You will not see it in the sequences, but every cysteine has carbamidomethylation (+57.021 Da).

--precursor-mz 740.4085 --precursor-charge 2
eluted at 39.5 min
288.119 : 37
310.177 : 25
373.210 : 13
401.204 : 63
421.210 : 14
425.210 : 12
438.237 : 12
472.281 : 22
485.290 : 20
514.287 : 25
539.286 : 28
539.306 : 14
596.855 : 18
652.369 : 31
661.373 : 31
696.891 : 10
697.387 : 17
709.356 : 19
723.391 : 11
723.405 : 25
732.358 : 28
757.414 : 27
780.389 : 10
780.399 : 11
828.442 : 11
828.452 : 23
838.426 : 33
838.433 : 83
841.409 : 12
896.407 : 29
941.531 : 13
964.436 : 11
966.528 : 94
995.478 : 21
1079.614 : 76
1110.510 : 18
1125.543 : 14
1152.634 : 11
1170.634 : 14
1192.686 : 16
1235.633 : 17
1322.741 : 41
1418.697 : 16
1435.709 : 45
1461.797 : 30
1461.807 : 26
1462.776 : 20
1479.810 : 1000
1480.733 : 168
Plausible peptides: {"SAELLKDALTQYK": "very high, 99%"}
Calculated mass: 1478.7981 Da
Share of listed intensity explained: 72%
Cleavages seen: 11 of 12
Precursor neutral mass: 1478.802 Da
Assignments:
ion	m/z
b3	288.12
y2	310.18
a4	373.21
b4	401.20
y3-NH3	421.21
y3	438.24
b5	514.29
y4	539.29
y10++	596.86
y5	652.37
y11++	661.37
y12++	696.89
y12++ M+1	697.39
y6	723.41
b7	757.41
b8	828.44
y7	838.43
b9	941.53
y8	966.53
y9	1079.61
b11-H2O	1152.63
b11	1170.63
y10	1192.69
precursor	1479.81

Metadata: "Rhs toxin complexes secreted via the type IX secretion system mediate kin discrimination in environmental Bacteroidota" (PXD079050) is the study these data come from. Sample species: Chryseobacterium nematophagum. Sample conditions: material: culture supernatant (secreted proteins); time: overnight culture; extract: TCA precipitation. Enzymatic digestion was performed using trypsin. The peptides were measured on timsTOF HT.